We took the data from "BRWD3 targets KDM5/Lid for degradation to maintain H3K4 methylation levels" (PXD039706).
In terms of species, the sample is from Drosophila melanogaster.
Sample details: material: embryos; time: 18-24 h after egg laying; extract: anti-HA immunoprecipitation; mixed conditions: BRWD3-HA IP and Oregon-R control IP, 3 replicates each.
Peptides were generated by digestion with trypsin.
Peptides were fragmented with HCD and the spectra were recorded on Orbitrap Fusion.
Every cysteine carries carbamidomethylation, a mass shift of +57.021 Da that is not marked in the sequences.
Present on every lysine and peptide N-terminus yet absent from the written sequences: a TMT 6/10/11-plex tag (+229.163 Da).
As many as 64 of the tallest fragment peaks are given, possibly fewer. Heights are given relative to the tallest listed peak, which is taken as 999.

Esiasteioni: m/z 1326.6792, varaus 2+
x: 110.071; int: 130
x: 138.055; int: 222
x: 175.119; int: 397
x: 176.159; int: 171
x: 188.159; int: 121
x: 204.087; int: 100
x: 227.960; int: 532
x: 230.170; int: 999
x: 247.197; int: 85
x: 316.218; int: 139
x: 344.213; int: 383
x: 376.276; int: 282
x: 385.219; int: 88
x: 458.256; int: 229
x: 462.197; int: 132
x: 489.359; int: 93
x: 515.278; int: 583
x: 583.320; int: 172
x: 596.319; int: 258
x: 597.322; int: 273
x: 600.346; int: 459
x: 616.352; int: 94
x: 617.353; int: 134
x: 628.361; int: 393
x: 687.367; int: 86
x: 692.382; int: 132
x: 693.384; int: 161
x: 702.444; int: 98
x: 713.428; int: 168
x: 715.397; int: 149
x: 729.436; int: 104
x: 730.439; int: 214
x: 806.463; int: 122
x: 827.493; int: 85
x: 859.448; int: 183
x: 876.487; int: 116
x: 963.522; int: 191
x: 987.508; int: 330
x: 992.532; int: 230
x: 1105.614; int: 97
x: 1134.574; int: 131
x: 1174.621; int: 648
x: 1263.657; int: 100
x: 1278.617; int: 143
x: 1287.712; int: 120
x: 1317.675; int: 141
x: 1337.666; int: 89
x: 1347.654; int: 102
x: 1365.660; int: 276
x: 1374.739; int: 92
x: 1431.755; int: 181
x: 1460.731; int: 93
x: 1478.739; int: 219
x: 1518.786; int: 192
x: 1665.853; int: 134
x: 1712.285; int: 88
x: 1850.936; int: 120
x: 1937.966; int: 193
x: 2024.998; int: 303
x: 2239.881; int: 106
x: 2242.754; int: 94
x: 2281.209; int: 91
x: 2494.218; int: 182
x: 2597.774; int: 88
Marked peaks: 175.119 y1; 230.170 intact tag; 316.218 a1; 344.213 b1; 385.219 y3-NH3; 458.256 b2; 462.197 internal PNSY; 515.278 b3; 583.320 y5-NH3; 600.346 y5; 628.361 b4; 713.428 y6; 715.397 b5; 859.448 b7; 876.487 y7; 963.522 y8; 987.508 b8; 1134.574 b9; 1174.621 y10; 1278.617 b11; 1287.712 y11; 1317.675 parent-H2O^2+; 1337.666 a12; 1347.654 b12-H2O; 1365.660 b12; 1374.739 y12; 1431.755 y13; 1460.731 b13-H2O; 1478.739 b13; 1518.786 y14; 1665.853 y15; 1850.936 y17; 1937.966 y18; 2024.998 y19
First choice: NNGISSGQFSGSLPNSYLPTNLR
Estimated confidence: near certain, 99%
Mods: only the fixed ones; Monoisotopic mass: 2651.3506 Da; Explained intensity: 64%; Bonds covered: 18 of 22; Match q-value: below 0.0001; Protein match: RE68367p (TwdlG, Q9VMZ6); Protein positions: 255-277; Organism: Drosophila melanogaster; Measured neutral mass: 2651.344 Da; Stretches of unproven order: P14-N15, P19-L22